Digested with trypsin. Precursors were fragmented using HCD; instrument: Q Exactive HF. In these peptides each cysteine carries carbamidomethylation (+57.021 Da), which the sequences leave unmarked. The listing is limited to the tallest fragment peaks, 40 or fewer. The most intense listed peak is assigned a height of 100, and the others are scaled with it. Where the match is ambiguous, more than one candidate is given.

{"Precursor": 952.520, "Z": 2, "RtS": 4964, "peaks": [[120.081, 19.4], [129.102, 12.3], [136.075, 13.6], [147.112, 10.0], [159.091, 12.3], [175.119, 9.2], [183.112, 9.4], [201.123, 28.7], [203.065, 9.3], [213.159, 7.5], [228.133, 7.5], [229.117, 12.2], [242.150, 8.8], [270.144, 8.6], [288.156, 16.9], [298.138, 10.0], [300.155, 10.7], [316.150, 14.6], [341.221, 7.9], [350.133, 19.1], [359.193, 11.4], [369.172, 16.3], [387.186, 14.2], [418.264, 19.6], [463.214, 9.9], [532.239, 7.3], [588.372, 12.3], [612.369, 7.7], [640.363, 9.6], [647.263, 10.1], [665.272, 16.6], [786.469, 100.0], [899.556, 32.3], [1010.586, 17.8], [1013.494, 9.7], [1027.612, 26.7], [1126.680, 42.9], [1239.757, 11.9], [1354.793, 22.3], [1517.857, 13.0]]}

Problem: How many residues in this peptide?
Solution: Residue count: 18.

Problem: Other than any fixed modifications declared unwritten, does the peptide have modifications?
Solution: Yes. On the peptide: deamidation on N2.

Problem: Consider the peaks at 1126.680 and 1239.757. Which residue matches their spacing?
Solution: A residue mass of 113.084, that of leucine or isoleucine (L/I), matches the observed gap of 113.077.

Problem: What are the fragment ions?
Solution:
  129.102 y1-H2O
  136.075 Y immonium
  147.112 y1
  201.123 internal-N(deam)L-CO
  203.065 b2
  213.159 internal-IV
  228.133 internal-VQ
  229.117 internal-N(deam)L
  242.150 internal-QL
  288.156 a3
  298.138 b3-H2O
  300.155 internal-N(deam)LA
  316.150 b3
  350.133 internal-AYD
  359.193 a4
  369.172 b4-H2O
  387.186 b4
  418.264 y4
  463.214 internal-N(deam)LAY
  532.239 b5-H2O
  588.372 y6
  647.263 b6-H2O
  665.272 b6
  786.469 y8
  899.556 y9
  1010.586 y10-NH3
  1027.612 y10
  1126.680 y11
  1239.757 y12
  1354.793 y13
  1517.857 y14

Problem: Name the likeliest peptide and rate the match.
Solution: SN(deam)LAYDIVQLPTGLTGIK [almost certain, 98%]

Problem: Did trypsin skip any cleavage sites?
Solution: No missed sites.

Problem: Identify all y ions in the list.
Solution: y1, y4, y6, y8, y9, y10, y11, y12, y13 and y14.